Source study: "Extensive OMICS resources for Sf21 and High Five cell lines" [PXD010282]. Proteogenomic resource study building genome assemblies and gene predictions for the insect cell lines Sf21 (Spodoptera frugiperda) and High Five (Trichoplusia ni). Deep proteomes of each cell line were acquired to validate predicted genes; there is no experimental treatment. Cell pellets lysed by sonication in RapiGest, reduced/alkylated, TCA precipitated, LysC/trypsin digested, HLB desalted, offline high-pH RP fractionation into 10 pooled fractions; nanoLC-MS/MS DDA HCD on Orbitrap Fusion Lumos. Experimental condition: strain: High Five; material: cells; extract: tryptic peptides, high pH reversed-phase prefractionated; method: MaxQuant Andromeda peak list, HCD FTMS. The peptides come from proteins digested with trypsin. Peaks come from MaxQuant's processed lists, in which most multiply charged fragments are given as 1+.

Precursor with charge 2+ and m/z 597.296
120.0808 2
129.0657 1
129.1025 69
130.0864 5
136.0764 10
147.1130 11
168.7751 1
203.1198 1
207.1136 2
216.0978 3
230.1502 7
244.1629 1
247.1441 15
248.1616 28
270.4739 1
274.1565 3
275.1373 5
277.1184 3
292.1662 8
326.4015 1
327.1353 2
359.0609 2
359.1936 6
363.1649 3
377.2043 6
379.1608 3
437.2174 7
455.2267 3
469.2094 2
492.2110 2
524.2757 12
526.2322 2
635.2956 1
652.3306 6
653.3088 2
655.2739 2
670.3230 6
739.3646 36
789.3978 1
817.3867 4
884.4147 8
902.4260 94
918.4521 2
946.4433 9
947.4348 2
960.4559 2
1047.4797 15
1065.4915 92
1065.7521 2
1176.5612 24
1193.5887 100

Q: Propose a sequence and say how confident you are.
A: KYYSQFETK - secure, 99%

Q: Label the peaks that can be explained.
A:
- y1, 147.11
- y2, 248.16
- y3, 377.20
- y4, 524.28
- y5, 652.33
- y6, 739.36
- y7, 902.43
- y8, 1065.49
- b2, 292.17
- b3, 455.23
- b5, 670.32
- b6, 817.39
- b8, 1047.48
- y1-H2O, 129.10
- y1-NH3, 130.09
- y2-H2O, 230.15
- y3-H2O, 359.19
- y7-H2O, 884.41
- b2-H2O, 274.16
- b2-NH3, 275.14
- b3-H2O, 437.22
- a6, 789.40
- precursor, 1193.59
- int. SQ, 216.10
- int. FE, 277.12
- int. YY, 327.14
- int. SQF, 363.16
- int. YSQ, 379.16
- int. SQFE, 492.21
- int. YSQF, 526.23
- imm(F), 120.08
- imm(Y), 136.08

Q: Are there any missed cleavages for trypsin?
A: It contains 1, located after K1.

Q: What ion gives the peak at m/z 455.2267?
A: The signal at m/z 455.2267 is annotated b3: the first 3 residues (KYY), charge 1+.

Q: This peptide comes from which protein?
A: Eukaryotic translation initiation factor 3 subunit B (LOC113494682, A0A7E5VL21, Trichoplusia ni), residues 611 to 619.

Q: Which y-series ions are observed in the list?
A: y1, y2, y3, y4, y5, y6, y7 and y8.